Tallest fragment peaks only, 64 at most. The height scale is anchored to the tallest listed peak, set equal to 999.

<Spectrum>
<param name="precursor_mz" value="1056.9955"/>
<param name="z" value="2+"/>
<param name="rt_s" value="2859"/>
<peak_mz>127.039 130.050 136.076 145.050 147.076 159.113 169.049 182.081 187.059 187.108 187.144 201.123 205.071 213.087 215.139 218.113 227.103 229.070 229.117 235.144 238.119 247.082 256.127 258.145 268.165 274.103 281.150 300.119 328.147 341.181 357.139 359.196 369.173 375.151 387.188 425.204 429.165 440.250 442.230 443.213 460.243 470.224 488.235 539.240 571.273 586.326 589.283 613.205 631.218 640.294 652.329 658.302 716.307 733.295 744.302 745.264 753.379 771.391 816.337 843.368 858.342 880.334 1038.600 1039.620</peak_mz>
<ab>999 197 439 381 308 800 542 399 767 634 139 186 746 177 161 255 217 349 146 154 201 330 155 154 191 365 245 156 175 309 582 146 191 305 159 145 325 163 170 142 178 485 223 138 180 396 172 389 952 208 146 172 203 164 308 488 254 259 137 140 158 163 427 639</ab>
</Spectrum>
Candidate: SGETITSINPSDESDIVSVY, fairly confident, 90%
Monoisotopic mass: 2111.9746 Da
Error: +0.9 ppm
Explained intensity: 20%
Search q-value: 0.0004
Neutral mass: 2111.976 Da
Stretches of unproven order: S1-E3, S7-S18
Matched peaks: immonium Y 136.076, y1 182.081, b3 274.103, y2 281.150, b4-H2O 357.139, b4 375.151, a5 460.243, b5-H2O 470.224, b5 488.235, b6-H2O 571.273, b6 589.283, b7-H2O 658.302, b8-H2O 771.391

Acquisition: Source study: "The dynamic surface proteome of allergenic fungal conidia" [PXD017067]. Experimental condition: organism: Alternaria alternata; material: resting conidia. Protein digestion was performed with trypsin. Instrument: Q Exactive.